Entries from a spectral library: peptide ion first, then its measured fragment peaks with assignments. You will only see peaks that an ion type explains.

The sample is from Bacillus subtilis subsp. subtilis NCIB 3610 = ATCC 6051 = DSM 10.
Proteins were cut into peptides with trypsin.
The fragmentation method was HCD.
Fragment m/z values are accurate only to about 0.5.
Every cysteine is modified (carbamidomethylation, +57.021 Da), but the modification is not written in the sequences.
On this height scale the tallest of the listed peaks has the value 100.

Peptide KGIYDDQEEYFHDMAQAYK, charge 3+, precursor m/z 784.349
m/z 310.16 intensidad 100 y2
m/z 766.30 intensidad 98 y12++
m/z 826.34 intensidad 89 y7
m/z 963.29 intensidad 74 y8
m/z 555.77 intensidad 74 y9++
m/z 381.19 intensidad 70 y3
m/z 299.15 intensidad 65 b3
m/z 921.84 intensidad 64 b15++
m/z 482.21 intensidad 62 y8++
m/z 1078.40 intensidad 60 b9
m/z 1110.38 intensidad 55 y9
m/z 692.23 intensidad 48 b6
m/z 964.37 intensidad 46 y8 isotope
m/z 986.40 intensidad 42 b16++
m/z 1079.55 intensidad 42 b9 isotope
m/z 711.29 intensidad 41 y6
m/z 281.16 intensidad 36 b3-H2O
m/z 1112.22 intensidad 36 y18++
m/z 827.25 intensidad 35 y7 isotope
Estimated confidence: 0.99

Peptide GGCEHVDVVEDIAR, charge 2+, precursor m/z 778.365
m/z 916.43 intensidad 100 y8
m/z 1015.43 intensidad 76 y9
m/z 359.21 intensidad 75 y3
m/z 541.07 intensidad 56 b5
m/z 513.07 intensidad 52 a5
m/z 801.36 intensidad 47 y7
m/z 702.29 intensidad 34 y6
m/z 1152.50 intensidad 33 y10
m/z 640.18 intensidad 32 b6
m/z 612.15 intensidad 31 a6
m/z 917.39 intensidad 31 y8 isotope
m/z 755.15 intensidad 30 b7
m/z 576.89 intensidad 29 y10++
m/z 474.16 intensidad 27 y4
m/z 1016.47 intensidad 26 y9 isotope
m/z 275.06 intensidad 24 b3
m/z 477.12 intensidad 18 b9++
m/z 854.24 intensidad 14 b8
m/z 1153.50 intensidad 13 y10 isotope
m/z 603.16 intensidad 12 y5
m/z 769.49 intensidad 11 parent-H2O++
m/z 246.16 intensidad 11 y2
m/z 542.00 intensidad 10 b5 isotope
m/z 457.25 intensidad 9 y4-NH3
m/z 953.33 intensidad 9 b9
m/z 1197.50 intensidad 9 b11
m/z 475.07 intensidad 8 y4 isotope
m/z 360.19 intensidad 8 y3 isotope
m/z 802.47 intensidad 7 y7 isotope
m/z 756.20 intensidad 6 b7 isotope
m/z 404.22 intensidad 6 b4
Estimated confidence: 0.99